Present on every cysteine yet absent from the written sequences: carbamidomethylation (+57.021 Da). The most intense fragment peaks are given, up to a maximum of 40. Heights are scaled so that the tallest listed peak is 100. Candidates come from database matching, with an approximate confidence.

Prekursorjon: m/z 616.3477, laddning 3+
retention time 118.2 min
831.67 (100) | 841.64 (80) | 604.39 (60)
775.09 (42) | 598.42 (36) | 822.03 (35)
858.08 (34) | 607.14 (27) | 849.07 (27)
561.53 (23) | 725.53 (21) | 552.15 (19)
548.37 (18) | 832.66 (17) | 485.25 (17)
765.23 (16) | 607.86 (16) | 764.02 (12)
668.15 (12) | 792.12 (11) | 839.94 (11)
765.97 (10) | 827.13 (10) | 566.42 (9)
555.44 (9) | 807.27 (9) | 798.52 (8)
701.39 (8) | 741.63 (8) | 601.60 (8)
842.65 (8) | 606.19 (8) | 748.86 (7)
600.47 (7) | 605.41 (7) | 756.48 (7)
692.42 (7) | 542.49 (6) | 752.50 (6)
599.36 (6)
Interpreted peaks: 752.50 y6, 668.15 y11²⁺, 775.09 y13²⁺, 831.67 y14²⁺, 548.37 b10²⁺, 606.19 b11²⁺, 741.63 b13²⁺, 792.12 b14²⁺, 841.64 b15²⁺, 725.53 b7 or y12²⁺
Call: GKIVDLVKELDRDTVF
Probability: 99%
Monoisotopic mass: 1846.0200 Da; Mass error: +0.7 ppm; Matched intensity: 39%; Cleavages seen: 8 of 15; Species: Homo sapiens; Neutral mass: 1846.021 Da; Specificity: one end was not made by the enzyme

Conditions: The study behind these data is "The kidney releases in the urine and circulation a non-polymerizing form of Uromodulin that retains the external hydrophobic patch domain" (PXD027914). Taxon: Homo sapiens. The sample: method: Orbitrap Fusion Lumos, chymotrypsin digest, CID. Protease used: chymotrypsin. Tandem mass spectra were obtained by CID. Fragment masses are of low resolution, good to about 0.5 m/z.